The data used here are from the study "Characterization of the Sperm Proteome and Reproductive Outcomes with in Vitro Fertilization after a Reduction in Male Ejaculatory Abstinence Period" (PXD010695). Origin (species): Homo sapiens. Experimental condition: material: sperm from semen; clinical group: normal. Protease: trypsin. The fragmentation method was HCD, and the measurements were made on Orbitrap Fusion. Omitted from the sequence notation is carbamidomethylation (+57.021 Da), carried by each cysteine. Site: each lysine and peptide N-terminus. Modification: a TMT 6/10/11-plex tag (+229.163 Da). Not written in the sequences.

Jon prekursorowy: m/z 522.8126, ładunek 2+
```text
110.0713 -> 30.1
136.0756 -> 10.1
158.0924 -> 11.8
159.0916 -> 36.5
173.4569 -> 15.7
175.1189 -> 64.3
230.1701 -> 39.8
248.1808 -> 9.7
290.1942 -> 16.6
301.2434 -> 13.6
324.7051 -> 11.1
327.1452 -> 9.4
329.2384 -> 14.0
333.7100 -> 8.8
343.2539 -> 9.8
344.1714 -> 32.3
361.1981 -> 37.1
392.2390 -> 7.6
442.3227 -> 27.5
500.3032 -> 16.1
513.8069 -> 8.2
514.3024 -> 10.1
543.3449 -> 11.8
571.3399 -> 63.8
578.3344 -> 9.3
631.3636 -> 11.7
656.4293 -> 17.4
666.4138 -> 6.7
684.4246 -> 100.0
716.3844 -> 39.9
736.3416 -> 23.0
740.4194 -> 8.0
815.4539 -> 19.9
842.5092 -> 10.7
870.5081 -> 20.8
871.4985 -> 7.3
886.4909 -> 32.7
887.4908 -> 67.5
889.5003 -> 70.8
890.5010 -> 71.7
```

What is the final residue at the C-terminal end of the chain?
Arginine (R)

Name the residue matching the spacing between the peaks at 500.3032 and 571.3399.
The residue matching the gap of 71.0367 is alanine (A), residue mass 71.0371.

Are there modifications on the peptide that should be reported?
No, nothing to report.

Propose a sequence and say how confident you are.
VGNALWR - firm, 99%

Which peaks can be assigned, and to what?
y1+: 175.1189
y2+: 361.1981
y6+: 716.3844
b1+: 329.2384
b3+: 500.3032
b4+: 571.3399
b5+: 684.4246
b6+: 870.5081
y1-NH3+: 158.0924
y2-NH3+: 344.1714
b5-H2O+: 666.4138
a1+: 301.2434
a4+: 543.3449
a5+: 656.4293
a6+: 842.5092
parent-H2O++: 513.8069
parent-NH3++: 514.3024
W immonium: 159.0916
cleaved tag: 230.1701

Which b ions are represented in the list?
b1, b3, b4, b5 and b6.

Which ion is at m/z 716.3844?
Assignment for m/z 716.3844: y6+, i.e. the last 6 residues (GNALWR), charge 1+.